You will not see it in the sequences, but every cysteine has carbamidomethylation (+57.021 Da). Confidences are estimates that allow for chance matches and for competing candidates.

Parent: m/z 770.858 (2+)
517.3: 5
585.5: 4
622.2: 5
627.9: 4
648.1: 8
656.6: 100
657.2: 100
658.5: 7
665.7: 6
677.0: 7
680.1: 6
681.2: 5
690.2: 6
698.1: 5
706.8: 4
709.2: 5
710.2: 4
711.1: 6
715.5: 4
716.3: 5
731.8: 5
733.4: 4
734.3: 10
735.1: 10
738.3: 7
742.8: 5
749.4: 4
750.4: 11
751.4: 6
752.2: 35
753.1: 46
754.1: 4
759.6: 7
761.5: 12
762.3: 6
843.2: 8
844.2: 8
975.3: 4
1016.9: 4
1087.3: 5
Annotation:
517.3	y4
648.1	y10-H2O(2+) or y10-NH3(2+)
656.6	y10(2+)
698.1	b6
761.5	p-H2O(2+)
Assignment: LDPENEYYGWVR (fairly high, 90%)
Modified residues: none
Elemental formula: C71H97N17O22
Matched intensity: 26%
Bond coverage: 3 of 11
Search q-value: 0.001
Source protein: SMP-30/Gluconolactonase/LRE-like region domain-containing protein (KP509_22G062100, A0A8T2S8X6)
Position in protein: 199-210
Species: Ceratopteris richardii

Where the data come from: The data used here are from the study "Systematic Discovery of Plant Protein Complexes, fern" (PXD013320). This sample is of Ceratopteris richardii origin. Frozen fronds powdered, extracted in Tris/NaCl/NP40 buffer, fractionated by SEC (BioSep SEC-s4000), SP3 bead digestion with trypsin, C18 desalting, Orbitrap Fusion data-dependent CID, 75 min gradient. Conditions of this sample: run type: fraction series; material: frond extract; extract: native extract, size exclusion chromatography. The digesting enzyme was trypsin. Instrument = Orbitrap Fusion. Expect fragment mass errors of up to 0.5 m/z.